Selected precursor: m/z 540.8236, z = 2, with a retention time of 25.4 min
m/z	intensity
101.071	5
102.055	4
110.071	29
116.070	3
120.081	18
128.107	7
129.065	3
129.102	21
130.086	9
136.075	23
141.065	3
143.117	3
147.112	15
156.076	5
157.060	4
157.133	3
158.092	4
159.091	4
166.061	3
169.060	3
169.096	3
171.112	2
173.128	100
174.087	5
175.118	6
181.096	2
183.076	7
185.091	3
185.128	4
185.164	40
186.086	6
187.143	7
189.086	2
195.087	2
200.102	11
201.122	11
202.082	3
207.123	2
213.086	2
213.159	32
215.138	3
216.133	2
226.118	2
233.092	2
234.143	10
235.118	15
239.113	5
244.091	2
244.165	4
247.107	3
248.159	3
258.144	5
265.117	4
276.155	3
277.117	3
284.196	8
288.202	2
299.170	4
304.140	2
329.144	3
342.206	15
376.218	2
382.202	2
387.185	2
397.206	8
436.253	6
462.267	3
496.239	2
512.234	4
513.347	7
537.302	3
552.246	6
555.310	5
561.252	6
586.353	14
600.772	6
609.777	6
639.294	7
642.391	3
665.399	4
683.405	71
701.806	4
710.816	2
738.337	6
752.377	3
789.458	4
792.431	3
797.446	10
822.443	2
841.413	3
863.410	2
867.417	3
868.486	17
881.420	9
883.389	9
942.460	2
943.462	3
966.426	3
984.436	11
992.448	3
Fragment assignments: 101.07 [immonium Q], 129.10 [y1-H2O], 130.09 [y1-NH3], 147.11 [y1], 185.16 [a2], 213.16 [b2], 248.16 [y2], 284.20 [b3], 299.17 [internal LAN], 342.21 [y6++], 376.22 [y3], 436.25 [internal PPLQ], 537.30 [internal PPLQT], 586.35 [y5], 665.40 [y6-H2O], 683.41 [y6], 797.45 [y7], 868.49 [y8]
Assignment: VLANPPLQTK (very strong)
PTMs: none
Chemical formula: C49H85N13O14
Mass error: -1.2 ppm
From protein: Actin-related protein 2/3 complex subunit 5 (LOC116303499, A0A6P8IPW5)
Precursor neutral mass: 1079.633 Da
Termini: one end was not made by the enzyme

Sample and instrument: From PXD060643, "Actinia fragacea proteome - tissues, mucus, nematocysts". This one is from Actinia fragacea. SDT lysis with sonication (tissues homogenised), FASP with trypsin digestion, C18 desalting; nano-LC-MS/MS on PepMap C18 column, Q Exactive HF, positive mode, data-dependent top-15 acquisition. Conditions of this sample: extract: SDT buffer protein extract, trypsin digest. Protease: trypsin. The instrument was Q Exactive HF, and the fragmentation method was HCD.